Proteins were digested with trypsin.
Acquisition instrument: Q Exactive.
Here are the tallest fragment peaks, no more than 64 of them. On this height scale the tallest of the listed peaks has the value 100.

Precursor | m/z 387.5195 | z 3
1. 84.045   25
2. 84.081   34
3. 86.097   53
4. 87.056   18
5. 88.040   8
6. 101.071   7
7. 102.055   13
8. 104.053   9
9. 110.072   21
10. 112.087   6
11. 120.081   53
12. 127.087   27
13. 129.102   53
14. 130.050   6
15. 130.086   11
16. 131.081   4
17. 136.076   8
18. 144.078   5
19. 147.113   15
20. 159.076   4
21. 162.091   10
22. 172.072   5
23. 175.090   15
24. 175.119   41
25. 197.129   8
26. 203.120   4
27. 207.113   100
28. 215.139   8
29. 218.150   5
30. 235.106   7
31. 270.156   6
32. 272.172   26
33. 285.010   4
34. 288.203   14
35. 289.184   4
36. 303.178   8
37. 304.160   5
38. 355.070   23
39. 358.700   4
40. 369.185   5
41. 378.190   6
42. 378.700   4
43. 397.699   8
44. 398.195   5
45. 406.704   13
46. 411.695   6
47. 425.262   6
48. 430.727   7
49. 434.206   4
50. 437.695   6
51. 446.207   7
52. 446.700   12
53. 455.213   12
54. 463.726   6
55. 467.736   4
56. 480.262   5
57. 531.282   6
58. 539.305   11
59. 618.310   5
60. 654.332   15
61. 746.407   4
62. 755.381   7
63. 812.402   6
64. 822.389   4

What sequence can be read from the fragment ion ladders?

The 3+ precursor ion, m/z 387.5195, has neutral mass 1159.537 Da.

y series, C-terminal end first, starting from the mass of water plus a proton (19.018):
y1 175.119: +156.101 = R
y2 288.203: +113.084 = L/I
y3 425.262: +137.059 = H
y4 539.305: +114.043 = N
y5 654.332: +115.027 = D
y6 755.381: +101.049 = T
y7 812.402: +57.021 = G
Gap from the last y ion to MH+: 348.14 = a gap that this step does not resolve

What the steps support is <gap 348.14>GTDNHLR; they leave the rest open. L = Leu or Ile.

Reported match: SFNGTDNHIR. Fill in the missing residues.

SFN accounts for the 348.14 gap (calc. 348.143).
The whole peptide comes to 1159.537 Da, against 1159.537 measured.

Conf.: 0.99
Explained peaks: 175.119 = y1 +R, 288.203 = y2 +I, 425.262 = y3 +H, 539.305 = y4 +N, 270.156 = y4++, 654.332 = y5 +D, 755.381 = y6 +T, 378.190 = y6++, 812.402 = y7 +G, 406.704 = y7++, 463.726 = y8++ +N, 235.106 = b2 +SF, 369.185 = y6-H2O++, 397.699 = y7-H2O++, 398.195 = y7-NH3++, 455.213 = y8-NH3++, 207.113 = a2, 131.081 = int GT-CO, 144.078 = int NG-CO, 159.076 = int GT, 172.072 = int NG, 86.097 = immonium L/I, 87.056 = immonium N, 88.040 = immonium D, 110.072 = immonium H, 112.087 = immonium R-NH3, 120.081 = immonium F